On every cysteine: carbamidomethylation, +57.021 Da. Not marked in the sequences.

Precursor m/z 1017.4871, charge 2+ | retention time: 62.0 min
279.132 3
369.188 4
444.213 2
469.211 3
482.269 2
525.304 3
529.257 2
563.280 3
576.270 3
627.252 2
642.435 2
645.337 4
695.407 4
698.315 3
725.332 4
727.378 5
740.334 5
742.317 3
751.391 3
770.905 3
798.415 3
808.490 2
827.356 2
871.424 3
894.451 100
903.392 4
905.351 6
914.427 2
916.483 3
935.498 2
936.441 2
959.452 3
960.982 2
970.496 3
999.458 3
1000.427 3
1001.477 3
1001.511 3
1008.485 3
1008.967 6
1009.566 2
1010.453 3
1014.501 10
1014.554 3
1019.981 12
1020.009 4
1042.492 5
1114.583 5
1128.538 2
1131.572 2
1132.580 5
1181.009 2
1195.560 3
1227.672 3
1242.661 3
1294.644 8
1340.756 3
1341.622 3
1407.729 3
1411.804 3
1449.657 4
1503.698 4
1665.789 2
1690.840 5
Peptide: DMPPGELYSQSAIYIAAAH
ID confidence: very strong
Modified residues: none; Molecular formula: C91H136N22O29S; Calculated monoisotopic mass: 2032.9564 Da; Precursor error: +1.6 ppm; Share of listed intensity explained: 48%; Backbone bonds with an ion: 9 of 18; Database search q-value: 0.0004; Peptide ends: one end was not made by the enzyme
Ion assignments: 369.188 is y4, 482.269 is y5, 627.252 is b6, 645.337 is y6, 740.334 is b7, 894.451 is y17^2, 903.392 is b8, 916.483 is y9, 1008.485 is precursor-H2O^2, 1008.967 is precursor-NH3^2, 1131.572 is y11, 1294.644 is y12, 1407.729 is y13, 1665.789 is b15, 1690.840 is y16

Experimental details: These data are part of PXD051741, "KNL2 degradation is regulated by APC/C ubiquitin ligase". Sample from Arabidopsis thaliana. Sample details: extract: IgG bead affinity purification, in-gel tryptic digest. Proteins were subjected to digestion with trypsin. The instrument used was maXis.